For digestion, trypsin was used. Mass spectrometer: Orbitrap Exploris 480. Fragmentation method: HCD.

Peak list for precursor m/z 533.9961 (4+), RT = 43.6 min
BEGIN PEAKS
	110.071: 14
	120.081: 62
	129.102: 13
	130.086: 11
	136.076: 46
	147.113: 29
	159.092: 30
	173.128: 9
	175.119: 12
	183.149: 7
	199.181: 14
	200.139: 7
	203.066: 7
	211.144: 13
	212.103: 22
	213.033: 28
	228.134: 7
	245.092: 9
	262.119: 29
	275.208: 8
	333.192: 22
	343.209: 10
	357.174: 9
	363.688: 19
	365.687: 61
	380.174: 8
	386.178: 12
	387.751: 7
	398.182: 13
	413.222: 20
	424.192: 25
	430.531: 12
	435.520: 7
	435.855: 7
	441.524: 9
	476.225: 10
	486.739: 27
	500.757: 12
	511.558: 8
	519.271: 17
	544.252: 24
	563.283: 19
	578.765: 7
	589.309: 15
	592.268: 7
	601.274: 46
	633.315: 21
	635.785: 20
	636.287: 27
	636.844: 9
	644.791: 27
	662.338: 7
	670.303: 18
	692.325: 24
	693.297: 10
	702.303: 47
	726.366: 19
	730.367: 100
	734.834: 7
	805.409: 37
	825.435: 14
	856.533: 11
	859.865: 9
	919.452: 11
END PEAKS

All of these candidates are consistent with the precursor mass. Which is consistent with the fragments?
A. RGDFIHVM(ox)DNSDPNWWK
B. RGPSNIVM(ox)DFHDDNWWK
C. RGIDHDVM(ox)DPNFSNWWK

Option A: RGDFIHVM(ox)DNSDPNWWK. Counting the matched b and y ions gives 17 for A, 4 for B and 4 for C.

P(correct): 99%
Matched peaks:
  147.113 y1
  333.192 y2
  519.271 y3
  633.315 y4
  730.367 y5
  365.687 y5^2
  476.225 b4
  589.309 b5
  726.366 b6
  363.688 b6^2
  825.435 b7
  413.222 b7^2
  486.739 b8^2
  544.252 b9^2
  601.274 b10^2
  644.791 b11^2
  702.303 b12^2
  129.102 y1-H2O
  130.086 y1-NH3
  357.174 y5-NH3^2
  592.268 b10-H2O^2
  635.785 b11-H2O^2
  693.297 b12-H2O^2
  203.066 internal-SD
  212.103 internal-PN
  398.182 internal-PNW
  110.071 imm. H
  120.081 imm. F
  159.092 imm. W
  636.287 b11-H2O^2 iso1
Probably co-isolated: FNLETEWK (2+, m/z 533.76): b2 262.119, y4 563.283, y5 692.325, y6 805.409, y7 919.452